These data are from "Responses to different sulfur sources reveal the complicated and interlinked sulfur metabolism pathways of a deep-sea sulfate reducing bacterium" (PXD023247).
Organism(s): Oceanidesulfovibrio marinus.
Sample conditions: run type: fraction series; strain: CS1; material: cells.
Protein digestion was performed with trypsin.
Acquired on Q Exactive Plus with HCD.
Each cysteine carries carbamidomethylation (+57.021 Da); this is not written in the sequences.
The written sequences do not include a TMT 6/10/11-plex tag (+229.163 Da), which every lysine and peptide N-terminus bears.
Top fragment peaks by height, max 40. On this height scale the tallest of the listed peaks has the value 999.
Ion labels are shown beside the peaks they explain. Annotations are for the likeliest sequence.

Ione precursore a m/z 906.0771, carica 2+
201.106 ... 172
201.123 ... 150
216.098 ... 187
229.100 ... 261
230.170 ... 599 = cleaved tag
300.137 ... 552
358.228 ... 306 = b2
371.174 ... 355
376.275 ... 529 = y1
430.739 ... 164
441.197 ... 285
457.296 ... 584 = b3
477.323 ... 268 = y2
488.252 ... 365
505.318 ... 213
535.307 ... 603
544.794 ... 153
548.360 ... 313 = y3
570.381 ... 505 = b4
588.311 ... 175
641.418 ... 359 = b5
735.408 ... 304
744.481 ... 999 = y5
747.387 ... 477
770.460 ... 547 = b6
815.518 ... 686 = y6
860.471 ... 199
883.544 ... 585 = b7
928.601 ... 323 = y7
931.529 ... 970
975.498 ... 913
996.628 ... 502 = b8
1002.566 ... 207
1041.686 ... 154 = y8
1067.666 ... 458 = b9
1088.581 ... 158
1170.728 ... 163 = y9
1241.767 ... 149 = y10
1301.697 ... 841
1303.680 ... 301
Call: GAVLAELIAPVATK - 99%
PTMs: only the fixed ones | Theoretical neutral mass: 1810.1334 Da | Mass error: +3.5 ppm | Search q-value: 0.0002 | Species: Oceanidesulfovibrio marinus | Observed mass: 1810.140 Da
Probable co-eluting peptide: ASFPDLDLSQIPMAAPVTEEK, charge 3, m/z 906.49; its peaks: y2 505.318, b3 535.307, y4 735.408, b5 747.387, b6 860.471, y6 931.529, b7 975.498, y7 1002.566, b8 1088.581, y10 1301.697, b10 1303.680